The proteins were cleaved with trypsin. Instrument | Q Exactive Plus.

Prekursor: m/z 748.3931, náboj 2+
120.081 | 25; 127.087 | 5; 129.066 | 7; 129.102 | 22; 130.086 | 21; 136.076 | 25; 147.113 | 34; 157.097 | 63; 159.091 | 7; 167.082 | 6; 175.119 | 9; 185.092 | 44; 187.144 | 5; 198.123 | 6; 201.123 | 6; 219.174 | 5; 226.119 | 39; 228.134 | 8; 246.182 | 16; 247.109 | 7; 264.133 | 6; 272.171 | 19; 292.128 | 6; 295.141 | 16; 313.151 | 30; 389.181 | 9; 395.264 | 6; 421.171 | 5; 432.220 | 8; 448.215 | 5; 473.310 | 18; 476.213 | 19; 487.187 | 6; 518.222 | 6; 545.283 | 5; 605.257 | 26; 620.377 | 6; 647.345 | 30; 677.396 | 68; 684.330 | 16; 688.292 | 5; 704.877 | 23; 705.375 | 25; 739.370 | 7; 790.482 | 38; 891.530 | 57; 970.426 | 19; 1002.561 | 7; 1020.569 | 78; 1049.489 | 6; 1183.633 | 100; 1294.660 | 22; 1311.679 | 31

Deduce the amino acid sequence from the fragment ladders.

Precursor at m/z 748.3931 and 2+, hence neutral mass 1494.772 Da.

The y-ion series, read from the C-terminus, with a start of 19.018 (water plus a proton):
y1 147.113: +128.095 = K
y2 246.182: +99.069 = V
y4 473.310: +227.128 = a gap that may be A + R, or L/I + N, or Q + V (this step gives no order)
y5 620.377: +147.067 = F
y6 677.396: +57.019 = G
y7 790.482: +113.086 = L/I
y8 891.530: +101.048 = T
y9 1020.569: +129.039 = E
y10 1183.633: +163.064 = Y
y11 1311.679: +128.046 = Q
From the end of the y ladder to the whole peptide (MH+): 184.10 = a gap that may be P + S (this step gives no order)

b ions, from the N-terminus, starting at a proton (1.007):
b2 185.092: +184.085 = a gap that may be P + S (this step gives no order)
b3 313.151: +128.059 = Q
b4 476.213: +163.062 = Y
b5 605.257: +129.044 = E

These steps get as far as [184.085]QYETLGF[227.128]VK, leaving the gaps open. I and L are not distinguished.

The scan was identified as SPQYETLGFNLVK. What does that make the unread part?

SP accounts for the 184.085 gap (calc. 184.085).
NL accounts for the 227.128 gap (calc. 227.127).
Total: 1494.772 Da calculated, 1494.772 Da from the precursor.

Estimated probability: 99%
Matched peaks:
147.113: y1
246.182: y2
473.310: y4
620.377: y5
677.396: y6
790.482: y7
891.530: y8
1020.569: y9
1183.633: y10
1311.679: y11
704.877: y12^2
185.092: b2
313.151: b3
476.213: b4
605.257: b5
129.102: y1-H2O
130.086: y1-NH3
1002.561: y9-H2O
1294.660: y11-NH3
647.345: y11-H2O^2
167.082: b2-H2O
295.141: b3-H2O
688.292: b6-H2O
157.097: a2
198.123: internal PQ-CO
226.119: internal PQ
228.134: internal NL
264.133: internal QY-CO
292.128: internal QY
389.181: internal PQY
421.171: internal QYE
518.222: internal PQYE
120.081: imm(F)
136.076: imm(Y)
705.375: y12^2 13C